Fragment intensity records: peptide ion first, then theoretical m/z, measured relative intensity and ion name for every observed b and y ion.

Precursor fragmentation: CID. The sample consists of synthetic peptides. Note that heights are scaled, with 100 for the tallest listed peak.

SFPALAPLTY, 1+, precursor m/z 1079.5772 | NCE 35
> 493.266 <100> [y4]
> 845.477 <74> [y8]
> 898.503 <55> [b9]
> 587.319 <37> [b6]
> 564.303 <26> [y5]
> 797.456 <15> [b8]
> 677.387 <7> [y6]
> 516.282 <3> [b5]
> 684.372 <2> [b7]
> 403.198 <1> [b4]
> 396.213 <1> [y3]
> 992.545 <1> [y9]
> 748.424 <1> [y7]
> 332.160 <1> [b3]

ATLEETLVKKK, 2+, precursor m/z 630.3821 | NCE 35
> 544.261 <100> [b5]
> 544.340 <100> [y9++]
> 845.545 <69> [y7]
> 1113.651 <61> [b10]
> 716.503 <58> [y6]
> 974.588 <55> [y8]
> 594.864 <47> [y10++]
> 403.303 <36> [y3]
> 502.371 <32> [y4]
> 615.455 <27> [y5]
> 275.208 <26> [y2]
> 1087.672 <26> [y9]
> 857.461 <23> [b8]
> 758.393 <15> [b7]
> 487.798 <14> [y8++]
> 415.219 <13> [b4]
> 557.329 <10> [b10++]
> 645.309 <5> [b6]
> 985.556 <4> [b9]
> 423.276 <4> [y7++]
> 286.176 <2> [b3]
> 308.231 <1> [y5++]
> 358.755 <1> [y6++]
> 1188.720 <1> [y10]

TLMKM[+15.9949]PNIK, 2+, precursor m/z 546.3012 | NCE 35
> 439.235 <100> [y7++]
> 877.463 <64> [y7]
> 618.328 <47> [y5]
> 746.423 <43> [y6]
> 471.293 <38> [y4]
> 945.490 <25> [b8]
> 215.139 <25> [b2]
> 260.197 <17> [y2]
> 473.248 <16> [b8++]
> 621.310 <13> [b5]
> 373.715 <12> [y6++]
> 374.240 <12> [y3]
> 474.274 <10> [b4]
> 346.180 <9> [b3]
> 832.406 <6> [b7]
> 416.706 <4> [b7++]
> 718.363 <3> [b6]
> 236.150 <1> [y4++]
> 990.547 <1> [y8]
> 311.159 <1> [b5++]

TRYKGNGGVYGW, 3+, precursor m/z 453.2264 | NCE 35
> 577.291 <100> [b11++]
> 548.780 <33> [b10++]
> 549.314 <19> [b4]
> 467.249 <14> [b9++]
> 262.119 <12> [y2]
> 205.097 <12> [y1]
> 425.182 <9> [y3]
> 638.293 <3> [y6]
> 421.219 <2> [b3]
> 258.156 <1> [b2]
> 606.336 <1> [b5]
> 417.714 <1> [b8++]
> 389.204 <1> [b7++]
> 360.693 <1> [b6++]
> 720.379 <1> [b6]
> 777.400 <1> [b7]
> 129.582 <1> [b2++]
> 469.230 <1> [y9++]
> 211.113 <1> [b3++]
> 275.161 <1> [b4++]
> 834.422 <1> [b8]
> 933.490 <1> [b9]
> 524.250 <1> [y4]
> 581.272 <1> [y5]
> 752.336 <1> [y7]
> 809.358 <1> [y8]

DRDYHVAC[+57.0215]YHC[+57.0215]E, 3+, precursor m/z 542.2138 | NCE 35
> 619.740 <100> [y9++]
> 839.281 <89> [y6]
> 344.146 <74> [b5++]
> 387.162 <74> [b3]
> 687.284 <68> [b5]
> 393.680 <53> [b6++]
> 659.275 <52> [b10++]
> 768.244 <38> [y5]
> 429.199 <30> [b7++]
> 938.349 <26> [y7]
> 308.091 <24> [y2]
> 550.226 <17> [b4]
> 509.214 <14> [b8++]
> 608.213 <11> [y4]
> 469.678 <11> [y7++]
> 272.135 <8> [b2]
> 1180.484 <6> [b9]
> 445.150 <5> [y3]
> 590.746 <5> [b9++]
> 420.144 <4> [y6++]
> 786.353 <4> [b6]
> 739.290 <4> [b11++]
> 384.626 <3> [y5++]
> 857.390 <3> [b7]
> 677.253 <3> [y10++]
> 1017.421 <1> [b8]
> 304.610 <1> [y4++]
> 755.304 <1> [y11++]
> 1075.408 <1> [y8]
> 194.085 <1> [b3++]
> 223.079 <1> [y3++]

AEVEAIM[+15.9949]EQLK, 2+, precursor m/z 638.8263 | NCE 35
> 538.786 <100> [y9++]
> 848.455 <72> [y7]
> 664.333 <67> [y5]
> 777.417 <63> [y6]
> 977.497 <54> [y8]
> 613.319 <34> [b6]
> 1130.540 <34> [b10]
> 517.298 <29> [y4]
> 500.235 <25> [b5]
> 760.355 <22> [b7]
> 1076.566 <21> [y9]
> 300.155 <20> [b3]
> 429.198 <17> [b4]
> 201.087 <15> [b2]
> 1017.456 <15> [b9]
> 889.397 <9> [b8]
> 260.197 <7> [y2]
> 388.255 <6> [y3]
> 603.308 <5> [y10++]
> 489.252 <3> [y8++]
> 424.731 <2> [y7++]
> 389.212 <2> [y6++]
> 332.670 <1> [y5++]
> 1205.608 <1> [y10]

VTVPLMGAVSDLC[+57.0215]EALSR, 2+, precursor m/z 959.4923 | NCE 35
> 809.900 <100> [y15++]
> 1277.615 <48> [y12]
> 1050.488 <26> [y9]
> 859.434 <17> [y16++]
> 1149.557 <12> [y10]
> 641.369 <9> [b6]
> 848.429 <8> [y7]
> 1220.594 <7> [y11]
> 735.345 <6> [y6]
> 868.496 <5> [b9]
> 1408.656 <5> [y13]
> 1618.793 <5> [y15]
> 909.958 <4> [y17++]
> 639.311 <4> [y12++]
> 769.428 <4> [b8]
> 446.272 <3> [y4]
> 375.235 <3> [y3]
> 575.282 <3> [y10++]
> 575.315 <3> [y5]
> 1070.555 <3> [b11]
> 1183.639 <2> [b12]
> 1472.712 <2> [b14]
> 698.391 <2> [b7]
> 510.329 <2> [b5]
> 704.832 <2> [y13++]
> 761.374 <1> [y14++]
> 1343.670 <1> [b13]
> 963.456 <1> [y8]
> 1656.833 <1> [b16]
> 1743.866 <1> [b17]
> 1521.740 <1> [y14]
> 397.245 <1> [b4]
> 1543.750 <1> [b15]
> 1717.861 <1> [y16]
> 300.192 <1> [b3]

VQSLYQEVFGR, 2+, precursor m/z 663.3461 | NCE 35
> 1098.558 <100> [y9]
> 898.442 <48> [y7]
> 379.209 <32> [y3]
> 735.378 <28> [y6]
> 228.134 <21> [b2]
> 1011.526 <16> [y8]
> 607.320 <16> [y5]
> 947.483 <14> [b8]
> 478.277 <14> [y4]
> 232.140 <11> [y2]
> 613.812 <11> [y10++]
> 1094.552 <10> [b9]
> 315.166 <8> [b3]
> 591.314 <7> [b5]
> 719.372 <5> [b6]
> 848.415 <5> [b7]
> 428.250 <4> [b4]
> 549.783 <2> [y9++]
> 1151.573 <2> [b10]
> 449.725 <1> [y7++]
> 1226.616 <1> [y10]
> 506.267 <1> [y8++]
> 304.164 <1> [y5++]
> 368.193 <1> [y6++]

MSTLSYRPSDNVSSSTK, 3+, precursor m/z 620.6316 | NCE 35
> 714.342 <100> [y13++]
> 821.408 <78> [y15++]
> 864.924 <53> [y16++]
> 670.826 <36> [y12++]
> 770.884 <35> [y14++]
> 589.294 <8> [y11++]
> 509.257 <5> [y5]
> 219.080 <4> [b2]
> 433.212 <4> [b4]
> 676.319 <4> [b12++]
> 320.127 <3> [b3]
> 1021.480 <3> [y10]
> 520.244 <3> [b5]
> 511.243 <2> [y10++]
> 420.208 <2> [b7++]
> 839.408 <2> [b7]
> 722.368 <2> [y7]
> 512.250 <1> [b9++]
> 857.391 <1> [b16++]
> 569.763 <1> [b10++]
> 248.160 <1> [y2]
> 837.395 <1> [y8]
> 422.225 <1> [y4]
> 1023.493 <1> [b9]
> 683.307 <1> [b6]
> 806.867 <1> [b15++]
> 924.427 <1> [y9]
> 626.785 <1> [b11++]
> 719.835 <1> [b13++]
> 462.717 <1> [y9++]
> 419.201 <1> [y8++]
> 468.734 <1> [b8++]
> 304.666 <1> [y6++]
> 211.616 <1> [y4++]
> 335.193 <1> [y3]
> 255.132 <1> [y5++]
> 1138.520 <1> [b10]
> 1252.563 <1> [b11]

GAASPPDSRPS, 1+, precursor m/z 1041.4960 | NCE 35
> 446.236 <100> [y4]
> 839.401 <33> [b9]
> 755.368 <23> [y7]
> 842.400 <7> [y8]
> 936.453 <6> [b10]
> 913.437 <5> [y9]
> 359.204 <3> [y3]
> 561.263 <2> [y5]
> 596.267 <1> [b7]
> 384.188 <1> [b5]
> 683.299 <1> [b8]
> 658.315 <1> [y6]
> 984.474 <1> [y10]

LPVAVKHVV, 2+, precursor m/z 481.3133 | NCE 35
> 424.771 <100> [y8++]
> 422.774 <76> [b8++]
> 652.414 <27> [y6]
> 751.482 <19> [y7]
> 376.245 <13> [y7++]
> 581.377 <12> [y5]
> 354.214 <11> [y3]
> 211.144 <11> [b2]
> 217.155 <7> [y2]
> 310.213 <7> [b3]
> 381.250 <6> [b4]
> 608.413 <4> [b6]
> 373.240 <4> [b7++]
> 848.535 <3> [y8]
> 844.540 <3> [b8]
> 326.711 <2> [y6++]
> 745.472 <2> [b7]
> 291.192 <1> [y5++]
> 482.309 <1> [y4]
> 480.318 <1> [b5]

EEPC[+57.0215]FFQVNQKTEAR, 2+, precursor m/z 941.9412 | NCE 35
> 812.899 <100> [y13++]
> 846.443 <97> [y7]
> 1073.570 <49> [y9]
> 877.420 <44> [y14++]
> 476.246 <38> [y4]
> 684.357 <25> [y11++]
> 604.341 <24> [y5]
> 1220.638 <23> [y10]
> 810.313 <20> [b6]
> 663.244 <20> [b5]
> 819.367 <16> [b13++]
> 764.372 <16> [y12++]
> 732.400 <15> [y6]
> 375.199 <11> [y3]
> 356.145 <9> [b3]
> 537.289 <8> [y9++]
> 610.823 <8> [y10++]
> 1037.440 <7> [b8]
> 1367.707 <7> [y11]
> 516.176 <5> [b4]
> 1527.737 <4> [y12]
> 1508.684 <3> [b12]
> 1637.726 <2> [b13]
> 945.511 <2> [y8]
> 473.259 <2> [y8++]
> 1279.541 <1> [b10]
> 1151.483 <1> [b9]

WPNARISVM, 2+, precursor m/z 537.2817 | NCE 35
> 462.756 <100> [b8++]
> 444.242 <91> [y8++]
> 887.477 <72> [y8]
> 790.424 <67> [y7]
> 676.381 <36> [y6]
> 924.505 <22> [b8]
> 249.127 <22> [y2]
> 738.405 <21> [b6]
> 605.344 <19> [y5]
> 284.139 <16> [b2]
> 413.222 <14> [b7++]
> 825.437 <14> [b7]
> 395.716 <14> [y7++]
> 469.219 <9> [b4]
> 625.320 <8> [b5]
> 336.159 <7> [y3]
> 369.706 <7> [b6++]
> 398.182 <6> [b3]
> 313.164 <5> [b5++]
> 338.694 <4> [y6++]
> 303.176 <3> [y5++]

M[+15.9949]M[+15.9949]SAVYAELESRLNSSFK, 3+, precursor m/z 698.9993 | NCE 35
> 900.960 <100> [y16++]
> 901.408 <100> [b16++]
> 772.391 <69> [y13++]
> 857.444 <50> [y15++]
> 857.892 <50> [b15++]
> 821.925 <49> [y14++]
> 690.859 <48> [y12++]
> 655.341 <38> [y11++]
> 552.216 <24> [b5]
> 590.820 <14> [y10++]
> 974.478 <14> [y17++]
> 974.943 <14> [b17++]
> 757.355 <11> [b13++]
> 814.376 <10> [b14++]
> 534.278 <10> [y9++]
> 786.316 <10> [b7]
> 582.288 <9> [y5]
> 469.756 <9> [y8++]
> 453.147 <8> [b4]
> 295.078 <7> [b2]
> 468.245 <6> [y4]
> 938.505 <5> [y8]
> 1309.675 <4> [y11]
> 915.359 <4> [b8]
> 426.240 <3> [y7++]
> 1067.548 <3> [y9]
> 381.213 <3> [y3]
> 294.181 <3> [y2]
> 1180.632 <3> [y10]
> 382.110 <3> [b3]
> 1028.443 <2> [b9]
> 348.190 <1> [y6++]
> 1157.485 <1> [b10]
> 291.648 <1> [y5++]
> 695.372 <1> [y6]